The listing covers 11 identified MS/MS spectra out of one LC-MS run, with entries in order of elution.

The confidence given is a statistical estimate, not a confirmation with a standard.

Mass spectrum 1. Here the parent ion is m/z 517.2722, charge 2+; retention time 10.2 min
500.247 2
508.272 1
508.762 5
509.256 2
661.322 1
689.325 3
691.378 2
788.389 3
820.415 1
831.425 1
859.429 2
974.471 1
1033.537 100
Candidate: RGEGTSTVAR
Certainty: highly likely
Ions assigned:
691.378 → y7
820.415 → y8
689.325 → b7
788.389 → b8
859.429 → b9
508.272 → p-H2O++
508.762 → p-NH3++
1033.537 → p

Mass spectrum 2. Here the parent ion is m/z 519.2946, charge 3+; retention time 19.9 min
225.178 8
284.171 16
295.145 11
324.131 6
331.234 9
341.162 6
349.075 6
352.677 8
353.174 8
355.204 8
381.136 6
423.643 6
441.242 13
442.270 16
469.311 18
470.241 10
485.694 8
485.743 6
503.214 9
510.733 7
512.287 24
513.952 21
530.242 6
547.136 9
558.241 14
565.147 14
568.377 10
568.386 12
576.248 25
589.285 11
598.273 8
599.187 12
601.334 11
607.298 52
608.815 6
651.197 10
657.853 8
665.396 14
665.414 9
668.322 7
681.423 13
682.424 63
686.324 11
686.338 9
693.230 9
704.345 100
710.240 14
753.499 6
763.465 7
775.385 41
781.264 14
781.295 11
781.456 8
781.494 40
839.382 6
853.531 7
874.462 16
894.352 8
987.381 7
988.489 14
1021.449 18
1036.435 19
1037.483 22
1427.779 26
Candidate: KLVQVNVAPHDAHK
Certainty: almost certain
Ions assigned:
284.171 → y2
355.204 → y3
470.241 → y4
607.298 → y5
704.345 → y6
352.677 → y6++
775.385 → y7
874.462 → y8
988.489 → y9
657.853 → y12++
1427.779 → y13
469.311 → b4
568.386 → b5
682.424 → b6
781.494 → b7
601.334 → b11++
589.285 → y5-H2O
295.145 → y5-H2O++
686.338 → y6-H2O
485.743 → y9-H2O++
665.396 → b6-NH3
753.499 → a7
324.131 → HDA internal
558.241 → PHDAH internal

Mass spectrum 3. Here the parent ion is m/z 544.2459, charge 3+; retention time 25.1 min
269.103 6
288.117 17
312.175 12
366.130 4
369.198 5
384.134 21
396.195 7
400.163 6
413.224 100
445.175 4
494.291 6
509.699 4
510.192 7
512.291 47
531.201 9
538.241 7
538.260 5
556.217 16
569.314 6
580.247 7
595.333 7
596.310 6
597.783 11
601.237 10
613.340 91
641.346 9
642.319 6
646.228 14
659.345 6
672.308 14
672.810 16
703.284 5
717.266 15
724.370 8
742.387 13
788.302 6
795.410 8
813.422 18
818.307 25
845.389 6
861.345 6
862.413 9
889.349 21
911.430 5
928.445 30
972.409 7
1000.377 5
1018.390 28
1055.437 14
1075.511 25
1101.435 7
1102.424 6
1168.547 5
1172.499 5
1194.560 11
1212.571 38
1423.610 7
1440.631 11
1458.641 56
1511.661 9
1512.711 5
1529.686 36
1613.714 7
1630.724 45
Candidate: TADMHFDAETVTHR
Certainty: almost certain
Ions assigned:
312.175 → y2
413.224 → y3
512.291 → y4
613.340 → y5
742.387 → y6
813.422 → y7
928.445 → y8
1075.511 → y9
538.260 → y9++
1212.571 → y10
672.308 → y11++
1458.641 → y12
1529.686 → y13
288.117 → b3
556.217 → b5
703.284 → b6
818.307 → b7
889.349 → b8
445.175 → b8++
1018.390 → b9
509.699 → b9++
396.195 → y3-NH3
595.333 → y5-H2O
596.310 → y5-NH3
724.370 → y6-H2O
795.410 → y7-H2O
1194.560 → y10-H2O
597.783 → y10-H2O++
1440.631 → y12-H2O
1511.661 → y13-H2O
1000.377 → b9-H2O
1101.435 → b10-H2O
538.241 → p-H2O+++
1630.724 → p
384.134 → DMH internal
400.163 → HFD internal
531.201 → DMHF internal
672.810 → y11++ isotope

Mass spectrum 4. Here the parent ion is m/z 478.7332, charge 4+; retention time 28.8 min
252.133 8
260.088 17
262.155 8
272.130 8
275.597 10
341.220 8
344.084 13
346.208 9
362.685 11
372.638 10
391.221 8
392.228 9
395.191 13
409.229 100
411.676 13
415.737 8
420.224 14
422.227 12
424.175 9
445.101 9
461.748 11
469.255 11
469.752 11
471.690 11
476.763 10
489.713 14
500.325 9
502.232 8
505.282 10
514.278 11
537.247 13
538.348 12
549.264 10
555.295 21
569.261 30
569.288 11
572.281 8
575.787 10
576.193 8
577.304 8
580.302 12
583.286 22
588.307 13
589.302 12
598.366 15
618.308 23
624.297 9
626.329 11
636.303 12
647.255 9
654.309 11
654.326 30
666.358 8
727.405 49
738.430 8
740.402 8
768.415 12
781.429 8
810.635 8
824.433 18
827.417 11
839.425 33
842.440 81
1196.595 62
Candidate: GKDDRPVALEDFC[Carbamidomethyl]PHR
Certainty: highly likely
Ions assigned:
409.229 → y3
569.261 → y4
537.247 → y8++
572.281 → b5
839.425 → b8
420.224 → b8++
476.763 → b9++
1196.595 → b11
391.221 → y3-H2O
471.690 → y7-H2O++

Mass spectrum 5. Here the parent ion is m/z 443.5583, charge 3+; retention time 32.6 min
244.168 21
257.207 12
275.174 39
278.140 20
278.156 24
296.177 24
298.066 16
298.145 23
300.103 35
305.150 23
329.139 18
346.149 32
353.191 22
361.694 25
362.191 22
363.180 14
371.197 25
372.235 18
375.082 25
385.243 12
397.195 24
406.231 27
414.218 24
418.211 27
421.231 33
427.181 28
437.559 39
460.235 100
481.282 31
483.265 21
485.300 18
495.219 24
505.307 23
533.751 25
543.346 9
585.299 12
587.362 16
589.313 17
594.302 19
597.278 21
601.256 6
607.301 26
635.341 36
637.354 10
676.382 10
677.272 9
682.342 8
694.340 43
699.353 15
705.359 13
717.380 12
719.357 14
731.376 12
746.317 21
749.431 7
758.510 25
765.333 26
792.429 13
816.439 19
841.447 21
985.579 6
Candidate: HRPLMSFPGMR
Certainty: highly likely
Ions assigned:
363.180 → y3
460.235 → y4
607.301 → y5
694.340 → y6
635.341 → b5
361.694 → b6++
346.149 → y3-NH3
705.359 → b6-NH3
437.559 → p-H2O+++

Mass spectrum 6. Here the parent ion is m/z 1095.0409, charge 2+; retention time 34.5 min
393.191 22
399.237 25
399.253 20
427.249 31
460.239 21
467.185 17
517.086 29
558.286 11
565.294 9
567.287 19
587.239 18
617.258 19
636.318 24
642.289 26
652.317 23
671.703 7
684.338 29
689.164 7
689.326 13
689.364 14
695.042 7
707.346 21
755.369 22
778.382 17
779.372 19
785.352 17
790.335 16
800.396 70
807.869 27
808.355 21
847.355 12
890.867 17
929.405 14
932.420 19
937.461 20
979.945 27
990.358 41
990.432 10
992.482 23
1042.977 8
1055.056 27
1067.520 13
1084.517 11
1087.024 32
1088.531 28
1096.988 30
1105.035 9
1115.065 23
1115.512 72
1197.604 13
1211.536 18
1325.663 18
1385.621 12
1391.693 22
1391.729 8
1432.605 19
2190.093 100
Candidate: IIAEMNQPGSGVDVAAATAAM[Oxidation]R
Certainty: highly likely
Ions assigned:
393.191 → y3
636.318 → y6
707.346 → y7
778.382 → y8
992.482 → y10
427.249 → b4
558.286 → b5
800.396 → b7
1197.604 → b12
689.326 → y7-H2O
807.869 → y17-NH3++
937.461 → b9-NH3

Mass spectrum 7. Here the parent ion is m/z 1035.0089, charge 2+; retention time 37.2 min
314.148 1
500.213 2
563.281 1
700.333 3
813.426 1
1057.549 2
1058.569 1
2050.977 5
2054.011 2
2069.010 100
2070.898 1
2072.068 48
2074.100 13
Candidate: NAQGEIDNAVMLLHGTGGSGK
Certainty: highly likely
Ions assigned:
563.281 → y7
813.426 → y9
1057.549 → y11
314.148 → b3
500.213 → b5
2069.010 → p

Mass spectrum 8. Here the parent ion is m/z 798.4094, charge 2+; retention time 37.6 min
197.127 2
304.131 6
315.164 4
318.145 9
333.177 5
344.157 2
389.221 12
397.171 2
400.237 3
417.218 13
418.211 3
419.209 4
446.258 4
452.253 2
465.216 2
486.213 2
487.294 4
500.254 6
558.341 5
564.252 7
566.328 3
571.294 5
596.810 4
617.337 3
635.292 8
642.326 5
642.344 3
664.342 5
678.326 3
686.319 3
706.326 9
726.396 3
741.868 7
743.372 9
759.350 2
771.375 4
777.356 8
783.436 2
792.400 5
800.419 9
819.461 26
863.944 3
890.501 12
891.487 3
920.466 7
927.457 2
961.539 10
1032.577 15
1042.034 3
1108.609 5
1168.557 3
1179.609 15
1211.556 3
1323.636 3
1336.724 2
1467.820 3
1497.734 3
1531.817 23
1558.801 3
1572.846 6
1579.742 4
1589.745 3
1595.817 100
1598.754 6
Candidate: LM[Oxidation]GVM[Oxidation]AAAPYLLEGK
Certainty: almost certain
Ions assigned:
333.177 → y3
446.258 → y4
819.461 → y7
890.501 → y8
961.539 → y9
1032.577 → y10
1179.609 → y11
741.868 → y14++
318.145 → b3
417.218 → b4
564.252 → b5
635.292 → b6
706.326 → b7
777.356 → b8
315.164 → y3-H2O
197.127 → b2-CH4SO
500.254 → b5-CH4SO
571.294 → b6-CH4SO
642.326 → b7-CH4SO
759.350 → b8-H2O
389.221 → a4
1595.817 → p
304.131 → M[Oxidation]GV internal
487.294 → PYLL internal

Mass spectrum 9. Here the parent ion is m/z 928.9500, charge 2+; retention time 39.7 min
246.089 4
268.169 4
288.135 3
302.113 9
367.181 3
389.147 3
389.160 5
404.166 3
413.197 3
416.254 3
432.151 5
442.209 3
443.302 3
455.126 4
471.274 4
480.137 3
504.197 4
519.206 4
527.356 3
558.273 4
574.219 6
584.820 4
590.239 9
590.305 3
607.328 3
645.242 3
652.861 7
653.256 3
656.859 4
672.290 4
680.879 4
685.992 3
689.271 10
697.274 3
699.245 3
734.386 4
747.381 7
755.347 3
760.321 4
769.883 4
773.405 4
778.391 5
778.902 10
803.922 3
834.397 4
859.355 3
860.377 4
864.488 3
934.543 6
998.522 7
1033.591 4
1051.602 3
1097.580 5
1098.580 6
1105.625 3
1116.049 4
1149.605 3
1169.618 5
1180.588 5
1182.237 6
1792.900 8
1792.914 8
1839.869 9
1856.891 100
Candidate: WDMGGAAAVAGVM[Oxidation]HALAGR
Certainty: highly likely
Ions assigned:
416.254 → y4
998.522 → y10
1097.580 → y11
584.820 → y12++
778.391 → y17++
302.113 → b2
689.271 → b7
760.321 → b8
607.328 → y6-NH3
1033.591 → y11-CH4SO
769.883 → y17-NH3++
1856.891 → p
1098.580 → y11 isotope

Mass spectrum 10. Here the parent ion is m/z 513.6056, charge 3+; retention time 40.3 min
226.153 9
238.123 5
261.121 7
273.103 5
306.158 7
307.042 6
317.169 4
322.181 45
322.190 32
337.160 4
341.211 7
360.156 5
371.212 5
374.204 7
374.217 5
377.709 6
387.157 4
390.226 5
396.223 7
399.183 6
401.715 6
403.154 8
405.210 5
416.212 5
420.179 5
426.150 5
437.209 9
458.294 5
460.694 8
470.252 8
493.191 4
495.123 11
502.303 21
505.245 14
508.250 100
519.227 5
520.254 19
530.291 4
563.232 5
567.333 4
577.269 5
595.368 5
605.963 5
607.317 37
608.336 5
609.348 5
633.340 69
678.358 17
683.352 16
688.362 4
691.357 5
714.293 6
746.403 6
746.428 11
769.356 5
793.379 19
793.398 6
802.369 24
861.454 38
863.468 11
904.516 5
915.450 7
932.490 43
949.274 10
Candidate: KPYLMIDAVADFR
Certainty: almost certain
Ions assigned:
322.190 → y2
437.209 → y3
508.250 → y4
607.317 → y5
678.358 → y6
793.379 → y7
226.153 → b2
502.303 → b4
633.340 → b5
317.169 → b5++
746.428 → b6
861.454 → b7
932.490 → b8
420.179 → y3-NH3
371.212 → b3-H2O
915.450 → b8-NH3
261.121 → PY internal
360.156 → MID internal
374.204 → PYL internal
505.245 → PYLM internal

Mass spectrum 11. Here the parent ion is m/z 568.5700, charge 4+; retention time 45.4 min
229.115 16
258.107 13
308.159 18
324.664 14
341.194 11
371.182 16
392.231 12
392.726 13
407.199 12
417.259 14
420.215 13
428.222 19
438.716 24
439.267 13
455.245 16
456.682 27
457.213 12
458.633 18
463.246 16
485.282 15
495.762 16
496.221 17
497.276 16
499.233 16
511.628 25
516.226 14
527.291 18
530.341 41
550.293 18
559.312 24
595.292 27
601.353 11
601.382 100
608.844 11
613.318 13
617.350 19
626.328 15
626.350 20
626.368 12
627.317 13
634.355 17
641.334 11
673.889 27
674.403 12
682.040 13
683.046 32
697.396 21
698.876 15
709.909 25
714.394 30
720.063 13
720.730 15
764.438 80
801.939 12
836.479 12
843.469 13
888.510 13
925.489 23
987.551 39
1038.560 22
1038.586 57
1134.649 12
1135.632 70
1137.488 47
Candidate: LNNNRIEALVEQLYAINKR
Certainty: almost certain
Ions assigned:
417.259 → y3
530.341 → y4
601.382 → y5
764.438 → y6
439.267 → y7++
1134.649 → y9
617.350 → y10++
673.889 → y11++
682.040 → y17+++
720.063 → y18+++
925.489 → b8
463.246 → b8++
1038.560 → b9
559.312 → y9-NH3++
608.844 → y10-NH3++
595.292 → b5-NH3

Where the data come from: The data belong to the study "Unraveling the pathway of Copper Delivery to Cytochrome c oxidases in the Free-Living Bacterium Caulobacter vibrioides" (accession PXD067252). Species of origin: Caulobacter vibrioides NA1000. Sample conditions: strain: NA1000; material: whole cells. The peptides result from digestion with trypsin. Which instrument? timsTOF Pro.